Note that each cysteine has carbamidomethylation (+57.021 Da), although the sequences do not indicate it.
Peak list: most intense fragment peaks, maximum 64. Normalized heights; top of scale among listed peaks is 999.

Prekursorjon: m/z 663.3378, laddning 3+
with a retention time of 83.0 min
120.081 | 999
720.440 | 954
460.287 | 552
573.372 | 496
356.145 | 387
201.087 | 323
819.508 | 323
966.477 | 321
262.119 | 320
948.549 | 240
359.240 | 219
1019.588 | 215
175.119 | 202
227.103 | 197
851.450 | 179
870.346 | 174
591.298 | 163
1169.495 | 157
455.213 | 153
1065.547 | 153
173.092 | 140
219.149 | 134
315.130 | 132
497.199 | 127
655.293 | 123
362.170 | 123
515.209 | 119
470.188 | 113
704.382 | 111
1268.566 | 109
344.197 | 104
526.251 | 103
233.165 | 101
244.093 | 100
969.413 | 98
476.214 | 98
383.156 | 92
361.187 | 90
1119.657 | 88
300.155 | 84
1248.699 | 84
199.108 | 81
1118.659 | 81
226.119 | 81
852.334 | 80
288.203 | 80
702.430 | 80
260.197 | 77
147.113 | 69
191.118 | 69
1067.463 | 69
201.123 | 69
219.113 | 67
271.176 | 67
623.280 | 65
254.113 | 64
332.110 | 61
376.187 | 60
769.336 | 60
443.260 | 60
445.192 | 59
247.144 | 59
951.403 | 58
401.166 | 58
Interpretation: EAAQ[Deamidated]NPEEVAEVFLTALR, high; alternatively EAAQN[Deamidated]PEEVAEVFLTALR, very low
Same sequence; the site is what is uncertain.
Modifications: deamidation on Q4
Formula: C87H138N22O31
Theoretical neutral mass: 1986.9898 Da
Intensity explained: 75%
Backbone bonds with an ion: 13 of 17
From protein: 17-beta-hydroxysteroid dehydrogenase type 1 (HSD17B1, P14061)
Precursor neutral mass: 1986.992 Da
Order not shown by the fragments: E1-A2, A3-Q4, P6-E8
Annotated peaks for the first candidate:
120.081 | 999 (Imm-F)
720.440 | 954 (y6+)
460.287 | 552 (y4+)
573.372 | 496 (y5+)
356.145 | 387 (int(PEE))
201.087 | 323 (b2+)
819.508 | 323 (y7+)
966.477 | 321 (?)
262.119 | 320 (?)
948.549 | 240 (y8+)
359.240 | 219 (y3+)
1019.588 | 215 (y9+)
175.119 | 202 (y1+)
227.103 | 197 (int(PE))
851.450 | 179 (?)
870.346 | 174 (b8+)
591.298 | 163 (?)
1169.495 | 157 (b11+)
455.213 | 153 (int(PEEV))
1065.547 | 153 (?)
173.092 | 140 (a2+)
219.149 | 134 (int(VF-CO))
315.130 | 132 (int(AQ[Deamidated]N))
497.199 | 127 (b5-H2O+)
655.293 | 123 (int(PEEVAE))
362.170 | 123 (?)
515.209 | 119 (b5+)
470.188 | 113 (int(Q[Deamidated]NPE))
704.382 | 111 (?)
1268.566 | 109 (b12+)
344.197 | 104 (?)
526.251 | 103 (int(PEEVA))
233.165 | 101 (?)
244.093 | 100 (int(Q[Deamidated]N))
969.413 | 98 (b9+)
476.214 | 98 (?)
383.156 | 92 (b4-H2O+)
361.187 | 90 (?)
1119.657 | 88 (y10+ iso1)
300.155 | 84 (int(EVA))
1248.699 | 84 (?)
199.108 | 81 (int(PE-CO))
1118.659 | 81 (y10+)
226.119 | 81 (?)
852.334 | 80 (b8-H2O+)
288.203 | 80 (y2+)
702.430 | 80 (y6-H2O+)
260.197 | 77 (?)
147.113 | 69 (?)
191.118 | 69 (?)
1067.463 | 69 (?)
201.123 | 69 (?)
219.113 | 67 (?)
271.176 | 67 (y2-NH3+)
623.280 | 65 (?)
254.113 | 64 (b3-H2O+)
332.110 | 61 (?)
376.187 | 60 (int(EVF))
769.336 | 60 (?)
443.260 | 60 (y4-NH3+)
445.192 | 59 (?)
247.144 | 59 (int(VF))
951.403 | 58 (b9-H2O+)
401.166 | 58 (b4+)

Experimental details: The sample comes from Homo sapiens. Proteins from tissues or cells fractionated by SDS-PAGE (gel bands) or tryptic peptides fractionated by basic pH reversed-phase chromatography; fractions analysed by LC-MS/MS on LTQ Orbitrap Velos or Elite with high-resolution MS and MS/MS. Sample conditions: clinical group: histologically normal; time: fetal; material: placenta; extract: basic reversed-phase peptide fractionation; method: basic reversed-phase fractionation, LTQ Orbitrap Elite; fraction: 23. Protease used: trypsin. For these spectra the fragmentation method was HCD.